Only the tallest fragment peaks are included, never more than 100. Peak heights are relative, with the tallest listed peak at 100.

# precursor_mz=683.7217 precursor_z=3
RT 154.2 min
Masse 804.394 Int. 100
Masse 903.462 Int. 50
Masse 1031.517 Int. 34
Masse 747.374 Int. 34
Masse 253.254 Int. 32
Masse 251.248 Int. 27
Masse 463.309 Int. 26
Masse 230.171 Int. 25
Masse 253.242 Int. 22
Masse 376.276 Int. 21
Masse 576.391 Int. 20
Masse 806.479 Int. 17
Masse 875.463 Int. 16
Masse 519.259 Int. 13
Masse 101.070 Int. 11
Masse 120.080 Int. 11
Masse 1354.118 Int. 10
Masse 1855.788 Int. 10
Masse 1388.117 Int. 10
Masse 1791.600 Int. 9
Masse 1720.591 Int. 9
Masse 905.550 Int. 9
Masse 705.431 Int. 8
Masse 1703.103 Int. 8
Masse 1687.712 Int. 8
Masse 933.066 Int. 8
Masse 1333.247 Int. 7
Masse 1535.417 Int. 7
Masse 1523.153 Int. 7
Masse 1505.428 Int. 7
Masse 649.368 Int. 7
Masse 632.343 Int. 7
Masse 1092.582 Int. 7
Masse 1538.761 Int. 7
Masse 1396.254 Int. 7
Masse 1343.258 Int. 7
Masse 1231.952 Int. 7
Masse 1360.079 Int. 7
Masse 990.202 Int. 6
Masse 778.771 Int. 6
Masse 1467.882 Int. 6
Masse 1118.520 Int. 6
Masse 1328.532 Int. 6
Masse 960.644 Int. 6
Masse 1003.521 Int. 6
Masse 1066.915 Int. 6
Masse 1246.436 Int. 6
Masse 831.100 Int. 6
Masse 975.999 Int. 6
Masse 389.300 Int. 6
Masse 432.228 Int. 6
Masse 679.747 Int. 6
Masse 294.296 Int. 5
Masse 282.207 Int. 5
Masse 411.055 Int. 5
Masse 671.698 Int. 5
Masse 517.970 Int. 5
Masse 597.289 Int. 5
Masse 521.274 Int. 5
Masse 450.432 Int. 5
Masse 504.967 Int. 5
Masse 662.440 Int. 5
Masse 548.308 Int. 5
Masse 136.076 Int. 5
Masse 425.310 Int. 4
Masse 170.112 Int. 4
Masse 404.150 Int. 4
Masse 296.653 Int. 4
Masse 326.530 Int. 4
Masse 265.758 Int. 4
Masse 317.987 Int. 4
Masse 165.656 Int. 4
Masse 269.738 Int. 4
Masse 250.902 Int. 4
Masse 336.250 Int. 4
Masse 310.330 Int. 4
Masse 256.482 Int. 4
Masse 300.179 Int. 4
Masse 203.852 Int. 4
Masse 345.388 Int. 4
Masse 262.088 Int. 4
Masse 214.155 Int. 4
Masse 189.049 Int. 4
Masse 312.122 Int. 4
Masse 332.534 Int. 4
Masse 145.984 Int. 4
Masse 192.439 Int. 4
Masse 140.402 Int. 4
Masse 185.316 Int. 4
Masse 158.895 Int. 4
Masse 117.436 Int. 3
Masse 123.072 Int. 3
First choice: (+229.16)-SN(+0.98)SLDGVQIVTELSK(+229.16) (0.95)
Molecular formula: C83[13C]8H155N19[15N]2O31; Mass error: +1.3 ppm; Matched intensity: 45%; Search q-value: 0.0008; Protein: Vitellogenin (MGAL_10B083961, A0A8B6F3S5); Position in protein: 1634-1648; Species: Mytilus galloprovincialis; Stretches of unproven order: S1-N2
Annotation:
- Imm-Q, 101.070
- intact tag, 230.171
- y1, 376.276
- b2, 432.228
- y2, 463.309
- b3, 519.259
- y3, 576.391
- b4, 632.343
- y4, 705.431
- b5, 747.374
- b6, 804.394
- y5, 806.479
- a7, 875.463
- b7, 903.462
- y6, 905.550
- a8, 1003.521
- b8, 1031.517

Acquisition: The sample analysed here came from Mytilus galloprovincialis. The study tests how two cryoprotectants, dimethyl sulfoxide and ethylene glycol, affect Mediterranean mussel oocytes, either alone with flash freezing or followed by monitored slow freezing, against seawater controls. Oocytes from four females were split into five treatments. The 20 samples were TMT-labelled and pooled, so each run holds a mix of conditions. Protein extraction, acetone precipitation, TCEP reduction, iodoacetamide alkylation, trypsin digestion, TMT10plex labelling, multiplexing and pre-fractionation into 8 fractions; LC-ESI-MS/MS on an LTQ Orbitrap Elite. Sample details: material: oocytes; multiplexed conditions: seawater control, DMSO 1.5 M, ethylene glycol 1.5 M, each cryoprotectant with flash freezing or monitored slow freezing; fraction: 4. Peptides were produced with trypsin as the protease. The instrument used was LTQ Orbitrap Elite.